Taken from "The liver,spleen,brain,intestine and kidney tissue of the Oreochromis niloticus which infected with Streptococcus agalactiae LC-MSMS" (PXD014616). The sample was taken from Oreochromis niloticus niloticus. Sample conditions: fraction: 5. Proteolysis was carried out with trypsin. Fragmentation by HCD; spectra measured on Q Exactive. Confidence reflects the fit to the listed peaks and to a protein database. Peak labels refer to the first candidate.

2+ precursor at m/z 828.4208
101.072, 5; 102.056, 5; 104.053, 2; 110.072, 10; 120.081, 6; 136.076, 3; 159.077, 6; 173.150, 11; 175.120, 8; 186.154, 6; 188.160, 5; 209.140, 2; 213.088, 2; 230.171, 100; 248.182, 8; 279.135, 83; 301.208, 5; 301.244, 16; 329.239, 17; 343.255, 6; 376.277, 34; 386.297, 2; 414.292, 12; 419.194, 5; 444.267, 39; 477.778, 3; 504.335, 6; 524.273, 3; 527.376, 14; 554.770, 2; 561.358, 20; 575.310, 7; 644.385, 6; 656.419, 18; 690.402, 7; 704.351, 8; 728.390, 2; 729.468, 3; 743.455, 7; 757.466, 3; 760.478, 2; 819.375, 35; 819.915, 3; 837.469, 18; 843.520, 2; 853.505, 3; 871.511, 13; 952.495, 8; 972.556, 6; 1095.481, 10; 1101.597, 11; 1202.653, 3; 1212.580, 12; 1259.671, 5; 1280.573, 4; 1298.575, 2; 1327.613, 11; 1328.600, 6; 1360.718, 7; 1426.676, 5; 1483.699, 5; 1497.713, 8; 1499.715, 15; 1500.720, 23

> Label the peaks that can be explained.
mz,ion
101.072,Imm-Q
102.056,Imm-E
104.053,Imm-M
120.081,Imm-F
230.171,cleaved tag
301.244,a1
329.239,b1
376.277,y1
444.267,b2
504.335,y2
561.358,y3
575.310,b3
690.402,y4
704.351,b4
819.375,b5
819.915,p-NH3 2+
837.469,y5
952.495,y6
1095.481,b7
1212.580,y8
1280.573,b9
1327.613,y9

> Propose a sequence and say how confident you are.
[TMT6plex]-VDMEDFEGQK[TMT6plex]
How sure: confident

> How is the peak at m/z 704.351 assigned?
m/z 704.351 is identified as b4, representing the first 4 residues (VDME), charge 1+.

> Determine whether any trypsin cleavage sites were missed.
None present.

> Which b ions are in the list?
b1, b2, b3, b4, b5, b7 and b9.

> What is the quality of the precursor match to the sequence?
The error is -0.5 ppm relative to the theoretical m/z of 828.4212.